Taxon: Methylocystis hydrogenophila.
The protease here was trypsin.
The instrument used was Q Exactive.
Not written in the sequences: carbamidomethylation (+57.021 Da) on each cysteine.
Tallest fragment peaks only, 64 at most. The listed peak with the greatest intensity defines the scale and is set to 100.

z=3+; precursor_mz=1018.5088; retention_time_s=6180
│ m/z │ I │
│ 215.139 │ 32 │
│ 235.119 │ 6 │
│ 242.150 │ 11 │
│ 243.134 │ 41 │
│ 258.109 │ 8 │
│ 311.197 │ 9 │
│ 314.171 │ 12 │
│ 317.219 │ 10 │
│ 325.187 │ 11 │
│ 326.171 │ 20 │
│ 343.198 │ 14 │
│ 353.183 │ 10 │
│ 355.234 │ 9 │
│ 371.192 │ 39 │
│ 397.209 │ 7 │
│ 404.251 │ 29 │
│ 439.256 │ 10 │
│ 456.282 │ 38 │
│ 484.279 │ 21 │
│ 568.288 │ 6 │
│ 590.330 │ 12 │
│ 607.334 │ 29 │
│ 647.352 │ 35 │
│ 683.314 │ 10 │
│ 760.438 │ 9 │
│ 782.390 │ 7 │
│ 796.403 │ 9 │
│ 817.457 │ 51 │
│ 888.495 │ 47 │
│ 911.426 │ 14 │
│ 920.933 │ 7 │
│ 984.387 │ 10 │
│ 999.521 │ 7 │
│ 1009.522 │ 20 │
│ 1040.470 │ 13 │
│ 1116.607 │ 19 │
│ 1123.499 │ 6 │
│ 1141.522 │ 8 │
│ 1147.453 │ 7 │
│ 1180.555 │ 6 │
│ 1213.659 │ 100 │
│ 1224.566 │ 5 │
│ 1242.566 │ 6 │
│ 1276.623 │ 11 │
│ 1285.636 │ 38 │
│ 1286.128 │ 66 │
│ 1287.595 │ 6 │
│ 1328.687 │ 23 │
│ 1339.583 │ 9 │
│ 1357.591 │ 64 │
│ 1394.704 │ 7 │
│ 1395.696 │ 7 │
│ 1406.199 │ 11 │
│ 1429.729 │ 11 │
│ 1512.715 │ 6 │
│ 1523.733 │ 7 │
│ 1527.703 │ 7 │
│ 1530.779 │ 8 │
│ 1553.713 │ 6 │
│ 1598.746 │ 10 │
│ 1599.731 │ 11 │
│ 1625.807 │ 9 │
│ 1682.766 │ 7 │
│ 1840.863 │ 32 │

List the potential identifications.
LEAGLPLYGHDLDETTDPVEAGLGWSIGK 0.99

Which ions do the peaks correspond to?
215.139 [a2] | 242.150 [AGL internal] | 243.134 [b2] | 258.109 [EAG internal] | 314.171 [b3] | 317.219 [y3] | 326.171 [PVE internal] | 343.198 [a4] | 353.183 [b4-H2O] | 371.192 [b4] | 397.209 [PVEA internal] | 404.251 [y4] | 456.282 [a5] | 484.279 [b5] | 568.288 [PLYGH internal] | 590.330 [y5] | 607.334 [y12 2+] | 647.352 [y6] | 683.314 [PLYGHD internal] | 760.438 [y7] | 817.457 [y8] | 888.495 [y9] | 920.933 [b17 2+] | 999.521 [y10-H2O] | 1116.607 [y11] | 1180.555 [y22 2+] | 1213.659 [y12] | 1276.623 [y24-H2O 2+] | 1285.636 [y24 2+] | 1286.128 [y24 2+ M+1] | 1328.687 [y13] | 1394.704 [b13] | 1395.696 [b13 M+1] | 1406.199 [y27 2+] | 1429.729 [y14] | 1523.733 [b14] | 1530.779 [y15] | 1840.863 [b17]